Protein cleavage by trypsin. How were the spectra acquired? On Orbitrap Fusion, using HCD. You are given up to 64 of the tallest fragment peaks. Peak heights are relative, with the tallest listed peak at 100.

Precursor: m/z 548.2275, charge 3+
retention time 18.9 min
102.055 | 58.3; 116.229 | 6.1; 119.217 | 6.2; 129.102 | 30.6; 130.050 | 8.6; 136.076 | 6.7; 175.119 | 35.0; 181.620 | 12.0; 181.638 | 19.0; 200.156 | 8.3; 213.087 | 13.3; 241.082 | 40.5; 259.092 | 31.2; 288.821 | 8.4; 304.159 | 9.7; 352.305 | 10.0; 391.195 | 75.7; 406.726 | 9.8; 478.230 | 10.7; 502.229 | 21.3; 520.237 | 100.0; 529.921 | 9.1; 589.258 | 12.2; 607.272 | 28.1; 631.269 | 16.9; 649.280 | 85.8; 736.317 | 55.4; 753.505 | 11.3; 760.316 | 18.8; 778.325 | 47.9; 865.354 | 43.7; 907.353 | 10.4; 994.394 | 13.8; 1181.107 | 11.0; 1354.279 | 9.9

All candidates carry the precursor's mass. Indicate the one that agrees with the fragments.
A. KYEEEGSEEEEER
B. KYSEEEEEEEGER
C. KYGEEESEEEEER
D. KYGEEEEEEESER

The answer is D. Tally of matched b and y ions: 4 for A, 2 for B, 6 for C and 12 for D.

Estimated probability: 99%
Fragment ions:
- y1 +R, 175.119
- y2 +E, 304.159
- y3 +S, 391.195
- y4 +E, 520.237
- y5 +E, 649.280
- y6 +E, 778.325
- y7 +E, 907.353
- b4, 478.230
- b5 +E, 607.272
- b6 +E, 736.317
- b7 +E, 865.354
- b8 +E, 994.394
- y4-18, 502.229
- y5-18, 631.269
- y6-18, 760.316
- b5-18, 589.258
- internal EE-18, 241.082
- internal EE, 259.092
- immonium E, 102.055
- immonium Y, 136.076